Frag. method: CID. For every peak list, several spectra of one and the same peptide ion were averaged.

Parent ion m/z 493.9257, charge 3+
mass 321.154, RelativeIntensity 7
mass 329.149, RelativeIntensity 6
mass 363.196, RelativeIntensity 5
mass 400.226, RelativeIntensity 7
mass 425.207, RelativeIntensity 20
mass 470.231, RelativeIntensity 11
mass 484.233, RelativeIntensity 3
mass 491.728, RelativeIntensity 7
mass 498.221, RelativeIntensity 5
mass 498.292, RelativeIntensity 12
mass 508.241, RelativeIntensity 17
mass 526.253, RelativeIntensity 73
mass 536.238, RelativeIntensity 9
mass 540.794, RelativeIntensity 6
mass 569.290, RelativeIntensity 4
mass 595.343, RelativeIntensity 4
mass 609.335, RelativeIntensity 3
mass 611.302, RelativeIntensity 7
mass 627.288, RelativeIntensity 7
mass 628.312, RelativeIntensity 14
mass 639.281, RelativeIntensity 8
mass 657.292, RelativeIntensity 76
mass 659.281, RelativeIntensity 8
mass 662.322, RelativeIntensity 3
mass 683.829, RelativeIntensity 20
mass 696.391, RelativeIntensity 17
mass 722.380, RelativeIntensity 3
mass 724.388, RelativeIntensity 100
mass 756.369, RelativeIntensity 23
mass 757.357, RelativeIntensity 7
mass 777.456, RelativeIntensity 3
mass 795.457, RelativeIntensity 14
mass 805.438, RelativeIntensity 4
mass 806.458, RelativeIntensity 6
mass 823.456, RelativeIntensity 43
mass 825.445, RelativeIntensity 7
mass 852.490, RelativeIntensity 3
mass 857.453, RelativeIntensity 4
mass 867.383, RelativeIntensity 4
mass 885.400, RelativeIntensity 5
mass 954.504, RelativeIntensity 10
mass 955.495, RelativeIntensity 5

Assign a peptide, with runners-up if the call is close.
LLRDPEVMTSYR, probability 0.99

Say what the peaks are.
321.15 y2-NH3
329.15 y5²⁺
425.21 y3
491.73 y8²⁺
498.22 int RDPE
498.29 b4
508.24 y4-H2O
526.25 y4
595.34 b5
627.29 y10²⁺
639.28 y5-H2O
657.29 y5
683.83 y11²⁺
696.39 a6
724.39 b6
756.37 y6
795.46 a7
805.44 b7-H2O
823.46 b7
867.38 y7-H2O
885.40 y7
954.50 b8
955.50 b8 isotope